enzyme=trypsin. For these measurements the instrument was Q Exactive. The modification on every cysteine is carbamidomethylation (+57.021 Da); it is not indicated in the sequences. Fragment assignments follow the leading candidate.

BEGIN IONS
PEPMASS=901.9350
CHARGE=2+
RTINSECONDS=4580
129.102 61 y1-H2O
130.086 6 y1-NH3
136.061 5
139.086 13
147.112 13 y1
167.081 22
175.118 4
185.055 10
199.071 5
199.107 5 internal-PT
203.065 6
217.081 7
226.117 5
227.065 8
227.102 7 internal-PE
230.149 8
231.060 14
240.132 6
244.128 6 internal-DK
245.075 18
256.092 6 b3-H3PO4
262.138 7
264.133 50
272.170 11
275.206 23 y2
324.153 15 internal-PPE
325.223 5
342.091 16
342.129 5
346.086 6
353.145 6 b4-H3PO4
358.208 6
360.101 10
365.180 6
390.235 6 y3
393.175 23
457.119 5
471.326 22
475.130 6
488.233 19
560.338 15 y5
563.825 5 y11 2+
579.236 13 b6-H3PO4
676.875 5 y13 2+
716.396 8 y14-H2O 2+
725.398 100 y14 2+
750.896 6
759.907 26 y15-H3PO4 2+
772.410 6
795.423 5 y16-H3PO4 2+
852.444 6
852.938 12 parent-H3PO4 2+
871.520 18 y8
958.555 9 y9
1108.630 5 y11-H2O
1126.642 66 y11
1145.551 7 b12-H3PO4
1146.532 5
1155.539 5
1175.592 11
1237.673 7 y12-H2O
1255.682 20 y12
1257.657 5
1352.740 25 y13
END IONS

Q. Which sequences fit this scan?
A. DAS(+79.97)PPEPASPTIGLDKK
ID confidence: firm, 99%
Lower-ranked matches: nothing close

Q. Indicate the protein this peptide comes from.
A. Sterile alpha motif domain-containing protein 14 (Samd14, Q5BJU3, Rattus norvegicus), residues 171 to 187 (shared; other genes: 1).

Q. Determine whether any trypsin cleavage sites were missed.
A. Missed sites: 1, after K16.